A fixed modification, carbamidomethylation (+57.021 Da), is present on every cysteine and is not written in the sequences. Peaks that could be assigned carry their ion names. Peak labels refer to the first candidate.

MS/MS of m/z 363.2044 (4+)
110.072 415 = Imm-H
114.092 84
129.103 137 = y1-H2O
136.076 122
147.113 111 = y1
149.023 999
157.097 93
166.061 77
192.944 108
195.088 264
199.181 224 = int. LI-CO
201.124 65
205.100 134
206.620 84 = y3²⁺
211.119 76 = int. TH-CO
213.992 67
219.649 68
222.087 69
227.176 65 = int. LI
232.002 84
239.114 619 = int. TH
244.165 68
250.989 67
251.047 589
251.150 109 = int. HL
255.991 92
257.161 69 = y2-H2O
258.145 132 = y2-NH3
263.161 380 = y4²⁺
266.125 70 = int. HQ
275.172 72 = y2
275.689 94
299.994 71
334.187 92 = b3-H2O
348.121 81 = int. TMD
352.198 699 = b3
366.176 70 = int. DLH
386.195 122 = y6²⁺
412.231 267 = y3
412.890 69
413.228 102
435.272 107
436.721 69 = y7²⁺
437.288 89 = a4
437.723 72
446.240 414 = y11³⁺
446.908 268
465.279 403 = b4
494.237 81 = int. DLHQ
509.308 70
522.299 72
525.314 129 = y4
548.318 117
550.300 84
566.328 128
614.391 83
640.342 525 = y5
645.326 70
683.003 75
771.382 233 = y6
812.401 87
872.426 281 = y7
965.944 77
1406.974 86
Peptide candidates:
1. LTHLITMDLHQK (prob. 0.50)
2. LTHIITMDLHQK (prob. 0.50)
I/L variants: identical fragment masses.
Measured neutral mass: 1448.788 Da

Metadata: Origin (species): Homo sapiens. Dissociation method: HCD.